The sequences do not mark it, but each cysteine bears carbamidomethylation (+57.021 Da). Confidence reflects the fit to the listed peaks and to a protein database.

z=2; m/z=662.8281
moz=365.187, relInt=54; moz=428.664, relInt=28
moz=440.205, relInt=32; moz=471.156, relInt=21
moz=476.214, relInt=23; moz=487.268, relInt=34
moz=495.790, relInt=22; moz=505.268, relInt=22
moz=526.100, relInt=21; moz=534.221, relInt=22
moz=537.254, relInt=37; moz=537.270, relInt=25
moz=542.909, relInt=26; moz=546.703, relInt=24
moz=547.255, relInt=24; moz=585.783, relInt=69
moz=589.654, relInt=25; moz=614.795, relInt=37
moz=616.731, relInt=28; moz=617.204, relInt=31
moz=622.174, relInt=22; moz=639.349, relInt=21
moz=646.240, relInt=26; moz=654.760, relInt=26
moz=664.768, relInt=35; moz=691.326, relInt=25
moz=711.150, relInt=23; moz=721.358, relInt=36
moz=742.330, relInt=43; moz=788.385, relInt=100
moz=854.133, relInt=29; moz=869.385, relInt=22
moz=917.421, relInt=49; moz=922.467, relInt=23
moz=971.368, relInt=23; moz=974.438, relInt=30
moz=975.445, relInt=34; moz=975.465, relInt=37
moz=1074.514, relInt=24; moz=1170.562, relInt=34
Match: PGPVGEPADSDKR
Confidence in the match: 90%
Lower-ranked matches: none
Chemical formula: C55H89N17O21 | Calculated monoisotopic mass: 1323.6419 Da | Error: -0.2 ppm | Bond coverage: 6 of 12 | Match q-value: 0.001 | Cleavage: one end was not made by the enzyme
Identified fragments: y4 = 505.268 | y6 = 691.326 | y7 = 788.385 | y8 = 917.421 | y9 = 974.438 | y11 = 1170.562 | y11²⁺ = 585.783 | b6 = 537.270 | y9+i = 975.445

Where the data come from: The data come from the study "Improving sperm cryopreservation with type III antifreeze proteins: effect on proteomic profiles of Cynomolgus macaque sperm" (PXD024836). Recorded for this sample: organism: Macaca fascicularis; material: sperm. The protease here was trypsin. Instrument | timsTOF Pro.